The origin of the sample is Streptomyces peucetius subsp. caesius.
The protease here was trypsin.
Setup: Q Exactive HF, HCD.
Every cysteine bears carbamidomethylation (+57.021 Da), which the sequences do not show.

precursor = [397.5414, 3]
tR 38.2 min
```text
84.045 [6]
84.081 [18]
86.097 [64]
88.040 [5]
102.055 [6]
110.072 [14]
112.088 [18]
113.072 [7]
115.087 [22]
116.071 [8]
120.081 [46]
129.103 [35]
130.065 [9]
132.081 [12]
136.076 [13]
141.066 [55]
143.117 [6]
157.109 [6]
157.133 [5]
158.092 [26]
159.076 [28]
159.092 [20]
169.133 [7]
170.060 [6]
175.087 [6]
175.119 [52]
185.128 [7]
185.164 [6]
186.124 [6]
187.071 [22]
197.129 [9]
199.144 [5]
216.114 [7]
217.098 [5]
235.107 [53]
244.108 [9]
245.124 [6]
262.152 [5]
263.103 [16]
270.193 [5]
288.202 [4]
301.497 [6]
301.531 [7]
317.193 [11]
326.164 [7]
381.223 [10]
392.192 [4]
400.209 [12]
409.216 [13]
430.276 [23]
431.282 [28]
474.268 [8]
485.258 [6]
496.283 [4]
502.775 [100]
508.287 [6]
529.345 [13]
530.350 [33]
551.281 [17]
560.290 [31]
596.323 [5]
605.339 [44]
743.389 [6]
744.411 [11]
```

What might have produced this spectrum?
1) ADGWRPVFSR 0.99

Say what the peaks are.
y1 175.12 | y2 262.15 | y3 409.22 | y4 508.29 | y5 605.34 | y6++ 381.22 | y7++ 474.27 | y8++ 502.78 | y9++ 560.29 | b2 187.07 | y1-H2O 157.11 | y1-NH3 158.09 | y2-NH3 245.12 | y3-NH3 392.19 | y6-NH3 744.41 | y9-H2O++ 551.28 | a2 159.08 | internal-PV-CO 169.13 | internal-PV 197.13 | internal-GW-CO 216.11 | internal-FS-H2O 217.10 | internal-FS 235.11 | internal-GW 244.11 | internal-GWR 400.21 | D immonium 88.04 | R-NH3 immonium 112.09 | F immonium 120.08 | W immonium 159.09